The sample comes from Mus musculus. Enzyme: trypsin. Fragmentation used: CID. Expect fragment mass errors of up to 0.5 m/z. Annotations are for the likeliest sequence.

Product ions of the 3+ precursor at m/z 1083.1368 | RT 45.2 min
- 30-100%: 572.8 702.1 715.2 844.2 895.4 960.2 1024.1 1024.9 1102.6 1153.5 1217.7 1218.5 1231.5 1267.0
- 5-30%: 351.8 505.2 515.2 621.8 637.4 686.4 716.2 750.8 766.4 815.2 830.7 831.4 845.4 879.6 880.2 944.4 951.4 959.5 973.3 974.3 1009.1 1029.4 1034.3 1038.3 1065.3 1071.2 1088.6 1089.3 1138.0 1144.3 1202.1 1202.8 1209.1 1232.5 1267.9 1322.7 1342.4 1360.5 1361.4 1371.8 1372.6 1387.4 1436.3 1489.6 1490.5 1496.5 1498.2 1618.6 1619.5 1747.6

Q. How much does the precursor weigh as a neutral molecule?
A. The calculation (m/z − 1.00728) × 3 returns 3246.389 Da.

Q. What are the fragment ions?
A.
y7 715.2
b16²⁺ 1267.0
b16-H3PO4²⁺ 1217.7
b6-H3PO4²⁺ 572.8
b15-H3PO4²⁺ 1153.5
b11-H3PO4²⁺ 895.4
y10 1102.6
y8 844.2
b2 or b8-H3PO4²⁺ 702.1
b13-H3PO4²⁺ 1024.9
b4 or b12-H3PO4²⁺ 960.2
y11 1231.5
b10-H3PO4²⁺ 830.7
y9 973.3
b9-H3PO4²⁺ 766.4
y7 iso1 716.2
b12²⁺ 1009.1
b11²⁺ 944.4
y12 1360.5
b2²⁺ 351.8
b14-H3PO4²⁺ 1088.6
b15²⁺ 1202.8
b14²⁺ 1138.0
y13 1489.6
y20²⁺ 1209.1
y19²⁺ or b6-H3PO4 1144.3
b20-H3PO4²⁺ 1387.4
b20²⁺ 1436.3
y5 505.2
y9 iso1 974.3
b6²⁺ 621.8
b7-H3PO4²⁺ 637.4
b9²⁺ 815.2
y8 iso1 845.4
y13 iso1 1490.5
y14 1618.6
b3 831.4
y12 iso1 1361.4
b8²⁺ 750.8
b10²⁺ 879.6
y12-H2O 1342.4
b5-H3PO4²⁺ 515.2
y15 1747.6
b5-H3PO4 1029.4
b18²⁺ 1371.8
y11 iso1 1232.5
y14 iso1 1619.5
b7²⁺ 686.4

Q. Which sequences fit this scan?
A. [+229.1629]-K[+229.1629]DEES[+79.9663]DEEEEEEEEEEPLGATTR (prob. 99%)